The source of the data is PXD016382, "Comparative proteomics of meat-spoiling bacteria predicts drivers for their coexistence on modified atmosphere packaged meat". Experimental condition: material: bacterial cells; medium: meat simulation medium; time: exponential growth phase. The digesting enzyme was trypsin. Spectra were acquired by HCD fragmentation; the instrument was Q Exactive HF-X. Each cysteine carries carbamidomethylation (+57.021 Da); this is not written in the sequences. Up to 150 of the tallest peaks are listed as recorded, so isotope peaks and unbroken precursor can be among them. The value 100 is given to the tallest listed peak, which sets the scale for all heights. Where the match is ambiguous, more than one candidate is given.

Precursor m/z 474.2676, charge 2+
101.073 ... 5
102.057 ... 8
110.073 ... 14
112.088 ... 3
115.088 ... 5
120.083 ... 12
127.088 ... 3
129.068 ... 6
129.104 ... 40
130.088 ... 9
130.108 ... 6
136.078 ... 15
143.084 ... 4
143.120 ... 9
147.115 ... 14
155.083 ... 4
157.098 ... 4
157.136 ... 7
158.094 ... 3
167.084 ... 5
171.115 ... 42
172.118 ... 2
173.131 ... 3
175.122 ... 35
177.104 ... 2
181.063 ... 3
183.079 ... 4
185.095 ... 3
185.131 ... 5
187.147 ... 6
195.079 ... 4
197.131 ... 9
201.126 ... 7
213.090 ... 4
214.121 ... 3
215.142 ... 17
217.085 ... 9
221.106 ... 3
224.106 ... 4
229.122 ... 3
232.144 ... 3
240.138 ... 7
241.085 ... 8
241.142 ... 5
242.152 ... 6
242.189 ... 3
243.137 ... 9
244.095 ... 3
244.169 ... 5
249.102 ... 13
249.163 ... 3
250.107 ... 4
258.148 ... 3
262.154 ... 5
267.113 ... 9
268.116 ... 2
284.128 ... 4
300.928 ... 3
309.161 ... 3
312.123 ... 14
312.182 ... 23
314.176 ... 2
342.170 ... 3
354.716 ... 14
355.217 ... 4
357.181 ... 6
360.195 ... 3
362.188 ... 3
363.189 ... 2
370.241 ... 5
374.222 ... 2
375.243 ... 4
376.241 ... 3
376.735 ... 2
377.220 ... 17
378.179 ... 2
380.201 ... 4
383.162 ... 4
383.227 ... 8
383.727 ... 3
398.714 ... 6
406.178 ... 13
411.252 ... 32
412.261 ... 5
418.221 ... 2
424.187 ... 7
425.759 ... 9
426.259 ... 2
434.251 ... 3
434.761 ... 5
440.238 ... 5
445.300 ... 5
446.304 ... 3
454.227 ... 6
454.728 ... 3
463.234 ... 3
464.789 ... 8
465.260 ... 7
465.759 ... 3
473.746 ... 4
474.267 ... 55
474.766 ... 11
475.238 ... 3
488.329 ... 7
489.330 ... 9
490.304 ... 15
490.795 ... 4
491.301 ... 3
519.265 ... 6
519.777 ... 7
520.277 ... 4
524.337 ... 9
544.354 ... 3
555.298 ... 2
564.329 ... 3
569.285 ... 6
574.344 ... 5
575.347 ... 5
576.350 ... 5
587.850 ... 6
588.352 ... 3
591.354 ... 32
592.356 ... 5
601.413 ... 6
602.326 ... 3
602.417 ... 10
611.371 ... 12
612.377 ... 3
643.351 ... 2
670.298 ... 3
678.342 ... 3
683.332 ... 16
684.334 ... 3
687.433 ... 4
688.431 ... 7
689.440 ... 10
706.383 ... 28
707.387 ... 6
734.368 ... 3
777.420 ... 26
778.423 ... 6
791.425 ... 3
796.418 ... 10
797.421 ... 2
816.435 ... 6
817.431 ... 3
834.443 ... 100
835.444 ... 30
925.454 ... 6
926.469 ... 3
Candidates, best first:
* IGADTITTR (near certain)
Modifications: none | Chemical formula: C39H70N12O15 | Bond coverage: 7 of 8 | Protein: DNA-binding response regulator (BTBSAS_50119, A0A1D2KM62) | Residues: 195-203 | Protein's organism: Brochothrix thermosphacta
Explained peaks: [(175.12, "y1"), (377.22, "y3"), (490.30, "y4"), (591.35, "y5"), (706.38, "y6"), (777.42, "y7"), (834.44, "y8"), (171.12, "b2"), (242.15, "b3"), (357.18, "b4"), (158.09, "y1-NH3"), (360.20, "y3-NH3"), (816.44, "y8-H2O"), (143.12, "a2"), (465.26, "parent-H2O++"), (474.27, "parent++"), (244.10, "int GAD"), (112.09, "R-NH3 immonium"), (172.12, "b2 13C"), (465.76, "parent-H2O++ 13C"), (474.77, "parent++ 13C"), (592.36, "y5 13C"), (707.39, "y6 13C"), (778.42, "y7 13C"), (835.44, "y8 13C")]